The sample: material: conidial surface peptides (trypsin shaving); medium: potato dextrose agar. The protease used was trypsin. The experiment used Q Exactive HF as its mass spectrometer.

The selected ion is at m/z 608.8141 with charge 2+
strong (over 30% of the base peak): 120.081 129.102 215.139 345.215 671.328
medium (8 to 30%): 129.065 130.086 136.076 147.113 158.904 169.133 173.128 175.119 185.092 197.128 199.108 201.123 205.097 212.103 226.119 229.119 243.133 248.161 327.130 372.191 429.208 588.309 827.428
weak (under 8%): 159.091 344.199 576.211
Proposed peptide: ELFGVPNDPTK, probability 0.99
Formula: C55H85N13O18
Calculated mass: 1215.6136 Da
Backbone bonds with an ion: 6 of 10
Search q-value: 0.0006
Measured neutral mass: 1215.614 Da
Order not shown by the fragments: E1-L2, G4-V5, P6-D8
Fragment matches: 120.081 = immonium F | 129.102 = y1-H2O | 130.086 = y1-NH3 | 147.113 = y1 | 169.133 = internal VP-CO | 197.128 = internal VP | 199.108 = internal PT | 205.097 = internal FG | 212.103 = internal PN | 215.139 = a2 | 243.133 = b2 | 248.161 = y2 | 327.130 = internal PND | 345.215 = y3 | 372.191 = b3-H2O | 429.208 = b4-H2O | 671.328 = y6 | 827.428 = y8